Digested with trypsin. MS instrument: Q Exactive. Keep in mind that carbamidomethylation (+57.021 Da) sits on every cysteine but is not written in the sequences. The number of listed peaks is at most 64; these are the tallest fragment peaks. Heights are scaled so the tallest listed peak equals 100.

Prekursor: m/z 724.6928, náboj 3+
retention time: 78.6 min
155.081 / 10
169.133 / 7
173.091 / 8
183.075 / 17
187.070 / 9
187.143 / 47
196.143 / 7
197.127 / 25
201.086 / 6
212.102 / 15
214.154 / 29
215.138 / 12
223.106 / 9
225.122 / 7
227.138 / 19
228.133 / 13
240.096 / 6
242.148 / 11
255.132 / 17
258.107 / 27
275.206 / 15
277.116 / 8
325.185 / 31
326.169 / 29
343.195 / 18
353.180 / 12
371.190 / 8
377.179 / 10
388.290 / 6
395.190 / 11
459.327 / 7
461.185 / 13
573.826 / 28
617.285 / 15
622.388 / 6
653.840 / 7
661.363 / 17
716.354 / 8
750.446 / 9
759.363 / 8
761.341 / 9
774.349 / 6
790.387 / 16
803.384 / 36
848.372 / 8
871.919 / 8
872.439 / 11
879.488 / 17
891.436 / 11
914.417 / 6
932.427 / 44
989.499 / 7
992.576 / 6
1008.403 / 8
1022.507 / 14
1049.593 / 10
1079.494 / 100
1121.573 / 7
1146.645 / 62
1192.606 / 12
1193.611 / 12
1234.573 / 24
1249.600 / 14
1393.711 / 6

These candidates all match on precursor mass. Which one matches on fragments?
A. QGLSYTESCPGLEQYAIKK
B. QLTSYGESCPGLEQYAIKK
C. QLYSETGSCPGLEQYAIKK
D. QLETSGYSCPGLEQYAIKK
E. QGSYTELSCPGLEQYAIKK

B, i.e. QLTSYGESCPGLEQYAIKK.

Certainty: 99%
Assignments: 214.154 is a2, 225.122 is b2-NH3, 242.148 is b2, 275.206 is y2, 325.185 is b3-H2O, 326.169 is b3-NH3, 343.195 is b3, 353.180 is int. LEQ-H2O, 371.190 is int. LEQ, 388.290 is y3, 459.327 is y4, 573.826 is y10(2+), 622.388 is y5, 653.840 is y11(2+), 750.446 is y6, 761.341 is b7-H2O, 790.387 is y14(2+), 848.372 is b8-H2O, 871.919 is y15(2+), 879.488 is y7, 992.576 is y8, 1008.403 is b9-H2O, 1022.507 is y18(2+), 1049.593 is y9, 1146.645 is y10, 1393.711 is y12